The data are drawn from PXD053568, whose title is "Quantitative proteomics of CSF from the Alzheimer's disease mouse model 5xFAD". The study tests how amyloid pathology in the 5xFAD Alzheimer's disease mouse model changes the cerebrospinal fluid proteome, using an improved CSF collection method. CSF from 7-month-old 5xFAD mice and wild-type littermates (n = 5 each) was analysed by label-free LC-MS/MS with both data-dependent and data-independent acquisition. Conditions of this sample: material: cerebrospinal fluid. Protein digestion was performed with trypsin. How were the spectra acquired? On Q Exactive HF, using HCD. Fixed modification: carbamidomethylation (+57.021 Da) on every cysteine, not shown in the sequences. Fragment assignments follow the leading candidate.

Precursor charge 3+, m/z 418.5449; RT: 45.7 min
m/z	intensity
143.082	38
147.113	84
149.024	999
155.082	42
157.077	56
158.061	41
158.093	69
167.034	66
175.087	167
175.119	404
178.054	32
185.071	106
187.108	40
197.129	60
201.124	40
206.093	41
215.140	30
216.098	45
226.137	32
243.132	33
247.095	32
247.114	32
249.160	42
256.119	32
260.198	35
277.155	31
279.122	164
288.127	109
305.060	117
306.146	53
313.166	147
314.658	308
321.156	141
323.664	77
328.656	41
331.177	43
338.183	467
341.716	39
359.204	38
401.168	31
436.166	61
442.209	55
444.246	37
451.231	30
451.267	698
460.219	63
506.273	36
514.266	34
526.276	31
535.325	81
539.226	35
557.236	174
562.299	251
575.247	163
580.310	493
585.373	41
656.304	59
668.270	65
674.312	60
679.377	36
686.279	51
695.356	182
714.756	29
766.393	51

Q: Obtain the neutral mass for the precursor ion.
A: 1252.613 Da, calculated as (m/z − 1.00728) × 3.

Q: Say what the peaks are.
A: y1+ = 175.119, y2+ = 338.183, y3+ = 451.267, y3++ = 226.137, y4+ = 580.310, y5+ = 679.377, y8++ = 526.276, b2+ = 331.177, b3+ = 460.219, b4+ = 575.247, b4++ = 288.127, b5+ = 674.312, y1-NH3+ = 158.093, y2-NH3+ = 321.156, y4-H2O+ = 562.299, b2-H2O+ = 313.166, b3-H2O+ = 442.209, b4-H2O+ = 557.236, b4-H2O++ = 279.122, b5-H2O+ = 656.304, b5-H2O++ = 328.656, a1+ = 175.087, internal EL-CO = 215.140, internal EL = 243.132, internal LY-CO = 249.160, internal LY = 277.155

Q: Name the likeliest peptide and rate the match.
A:
1) W[Oxidation]KEDVELYR - strong, 90%

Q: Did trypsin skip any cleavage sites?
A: 1 missed, following K2.